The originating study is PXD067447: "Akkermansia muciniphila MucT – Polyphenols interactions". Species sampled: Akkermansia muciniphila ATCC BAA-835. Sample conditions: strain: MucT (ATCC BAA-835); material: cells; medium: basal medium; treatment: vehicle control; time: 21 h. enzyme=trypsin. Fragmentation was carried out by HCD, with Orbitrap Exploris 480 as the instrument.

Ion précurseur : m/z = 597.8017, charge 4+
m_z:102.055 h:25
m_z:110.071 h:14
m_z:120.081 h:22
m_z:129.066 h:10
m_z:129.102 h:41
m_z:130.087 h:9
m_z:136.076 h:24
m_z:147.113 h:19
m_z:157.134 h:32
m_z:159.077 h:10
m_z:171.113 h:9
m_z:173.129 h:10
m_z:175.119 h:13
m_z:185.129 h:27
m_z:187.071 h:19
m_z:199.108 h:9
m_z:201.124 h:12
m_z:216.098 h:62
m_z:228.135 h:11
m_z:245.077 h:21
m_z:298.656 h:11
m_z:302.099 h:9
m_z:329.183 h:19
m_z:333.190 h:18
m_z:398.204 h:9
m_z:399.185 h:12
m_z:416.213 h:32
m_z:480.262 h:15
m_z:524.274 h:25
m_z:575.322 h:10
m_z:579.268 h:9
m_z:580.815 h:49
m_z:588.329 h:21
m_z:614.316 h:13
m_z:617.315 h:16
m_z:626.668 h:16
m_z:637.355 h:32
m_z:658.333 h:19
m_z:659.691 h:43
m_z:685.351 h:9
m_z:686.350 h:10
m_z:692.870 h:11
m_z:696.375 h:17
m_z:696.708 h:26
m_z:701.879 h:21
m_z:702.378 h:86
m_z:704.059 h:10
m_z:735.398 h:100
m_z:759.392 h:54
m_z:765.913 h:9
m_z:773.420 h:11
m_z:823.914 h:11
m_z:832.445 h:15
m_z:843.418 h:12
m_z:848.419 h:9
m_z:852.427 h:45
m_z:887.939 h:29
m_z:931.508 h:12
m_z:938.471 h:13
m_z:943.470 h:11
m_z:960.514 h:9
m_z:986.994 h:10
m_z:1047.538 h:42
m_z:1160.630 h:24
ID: TNISPTAGEDEILSQSKHFWK
Confidence in the match: almost certain
Molecular formula: C106H162N28O35; Theoretical neutral mass: 2387.1757 Da; Intensity explained: 64%; Backbone bonds with an ion: 18 of 20
Peaks accounted for:
m_z:102.055 h:25 ann:imm(E)
m_z:110.071 h:14 ann:imm(H)
m_z:120.081 h:22 ann:imm(F)
m_z:129.066 h:10 ann:int(AG)
m_z:129.102 h:41 ann:y1-H2O
m_z:130.087 h:9 ann:y1-NH3
m_z:136.076 h:24 ann:unassigned
m_z:147.113 h:19 ann:y1
m_z:157.134 h:32 ann:unassigned
m_z:159.077 h:10 ann:int(GE-CO)
m_z:171.113 h:9 ann:int(PT-CO)
m_z:173.129 h:10 ann:int(IS-CO)
m_z:175.119 h:13 ann:unassigned
m_z:185.129 h:27 ann:unassigned
m_z:187.071 h:19 ann:int(GE)
m_z:199.108 h:9 ann:int(PT)
m_z:201.124 h:12 ann:int(IS)
m_z:216.098 h:62 ann:b2
m_z:228.135 h:11 ann:int(NI)
m_z:245.077 h:21 ann:int(ED)
m_z:298.656 h:11 ann:unassigned
m_z:302.099 h:9 ann:int(GED)
m_z:329.183 h:19 ann:b3
m_z:333.190 h:18 ann:y2
m_z:398.204 h:9 ann:b4-H2O
m_z:399.185 h:12 ann:b4-NH3
m_z:416.213 h:32 ann:b4
m_z:480.262 h:15 ann:y3
m_z:524.274 h:25 ann:y8++
m_z:575.322 h:10 ann:unassigned
m_z:579.268 h:9 ann:unassigned
m_z:580.815 h:49 ann:y9++
m_z:588.329 h:21 ann:unassigned
m_z:614.316 h:13 ann:b6
m_z:617.315 h:16 ann:y4
m_z:626.668 h:16 ann:unassigned
m_z:637.355 h:32 ann:y10++
m_z:658.333 h:19 ann:y17+++
m_z:659.691 h:43 ann:unassigned
m_z:685.351 h:9 ann:b7
m_z:686.350 h:10 ann:unassigned
m_z:692.870 h:11 ann:y11-H2O++
m_z:696.375 h:17 ann:unassigned
m_z:696.708 h:26 ann:unassigned
m_z:701.879 h:21 ann:y11++
m_z:702.378 h:86 ann:unassigned
m_z:704.059 h:10 ann:unassigned
m_z:735.398 h:100 ann:unassigned
m_z:759.392 h:54 ann:y12++
m_z:765.913 h:9 ann:unassigned
m_z:773.420 h:11 ann:unassigned
m_z:823.914 h:11 ann:y13++
m_z:832.445 h:15 ann:y6
m_z:843.418 h:12 ann:y14-H2O++
m_z:848.419 h:9 ann:unassigned
m_z:852.427 h:45 ann:y14++
m_z:887.939 h:29 ann:y15++
m_z:931.508 h:12 ann:unassigned
m_z:938.471 h:13 ann:y16++
m_z:943.470 h:11 ann:y7-NH3
m_z:960.514 h:9 ann:y7
m_z:986.994 h:10 ann:y17++
m_z:1047.538 h:42 ann:y8
m_z:1160.630 h:24 ann:y9